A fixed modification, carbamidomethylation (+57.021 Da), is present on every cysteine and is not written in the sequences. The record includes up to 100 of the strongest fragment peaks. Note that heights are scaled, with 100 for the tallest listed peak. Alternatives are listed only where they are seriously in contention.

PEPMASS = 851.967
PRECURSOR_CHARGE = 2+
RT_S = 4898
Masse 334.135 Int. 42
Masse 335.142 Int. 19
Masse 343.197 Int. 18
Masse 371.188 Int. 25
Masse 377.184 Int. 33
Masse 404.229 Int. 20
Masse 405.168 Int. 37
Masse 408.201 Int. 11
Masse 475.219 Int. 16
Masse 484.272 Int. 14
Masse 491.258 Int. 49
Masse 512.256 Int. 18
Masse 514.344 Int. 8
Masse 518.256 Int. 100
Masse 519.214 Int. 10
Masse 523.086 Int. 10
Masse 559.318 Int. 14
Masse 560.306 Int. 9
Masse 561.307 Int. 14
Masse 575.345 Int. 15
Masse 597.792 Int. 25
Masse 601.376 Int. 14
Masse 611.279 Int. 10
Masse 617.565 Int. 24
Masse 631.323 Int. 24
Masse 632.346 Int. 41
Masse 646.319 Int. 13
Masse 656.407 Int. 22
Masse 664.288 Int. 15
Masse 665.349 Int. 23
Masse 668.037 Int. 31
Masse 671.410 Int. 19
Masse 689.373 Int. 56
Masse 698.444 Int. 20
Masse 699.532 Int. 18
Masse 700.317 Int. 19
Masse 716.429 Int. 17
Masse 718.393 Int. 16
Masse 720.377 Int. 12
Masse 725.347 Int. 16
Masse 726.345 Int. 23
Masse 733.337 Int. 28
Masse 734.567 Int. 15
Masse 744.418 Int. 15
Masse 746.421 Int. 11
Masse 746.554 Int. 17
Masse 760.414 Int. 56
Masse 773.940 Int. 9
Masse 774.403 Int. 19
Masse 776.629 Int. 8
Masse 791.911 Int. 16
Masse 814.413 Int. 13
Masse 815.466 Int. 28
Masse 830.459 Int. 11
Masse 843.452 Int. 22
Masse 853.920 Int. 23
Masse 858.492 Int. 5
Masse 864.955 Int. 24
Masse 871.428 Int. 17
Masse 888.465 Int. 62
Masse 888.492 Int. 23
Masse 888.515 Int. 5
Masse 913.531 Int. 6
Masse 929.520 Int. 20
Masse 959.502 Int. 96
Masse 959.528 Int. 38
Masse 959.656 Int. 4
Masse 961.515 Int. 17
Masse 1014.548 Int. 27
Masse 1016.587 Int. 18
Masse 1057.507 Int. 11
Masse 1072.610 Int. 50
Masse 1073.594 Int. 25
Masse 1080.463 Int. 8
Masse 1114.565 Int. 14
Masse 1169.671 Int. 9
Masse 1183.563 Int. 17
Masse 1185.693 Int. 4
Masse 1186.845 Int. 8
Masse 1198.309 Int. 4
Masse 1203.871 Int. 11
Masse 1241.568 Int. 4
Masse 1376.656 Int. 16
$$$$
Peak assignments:
575.345,y5
689.373,y7 +GG
760.414,y8 +A
888.492,y9 +Q
959.528,y10 +A
1072.610,y11 +L
1185.693,y12 +I
334.135,b3 +FAD
518.256,b5 +AI
744.418,b7 +IL
815.466,b8 +A
1014.548,b10 +QA
716.429,a7
843.452,prec-NH3++
371.188,int ADAI
Peptide matches: {"FADAIILAQAGGSDLLK": "near certain, 99%"}
Modifications: none
Theoretical neutral mass: 1701.9301 Da
Bonds covered: 8 of 16
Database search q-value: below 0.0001
Residues the ladder does not order: F1-D3, A4-I5, S13-K17

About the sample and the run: The sample was obtained from Bos taurus. Sample details: strain: Holstein (donor dams); material: pooled embryos; setting: developed in vivo; time: 8-12 cell stage. Proteolytic enzyme: trypsin. Spectra from timsTOF Pro.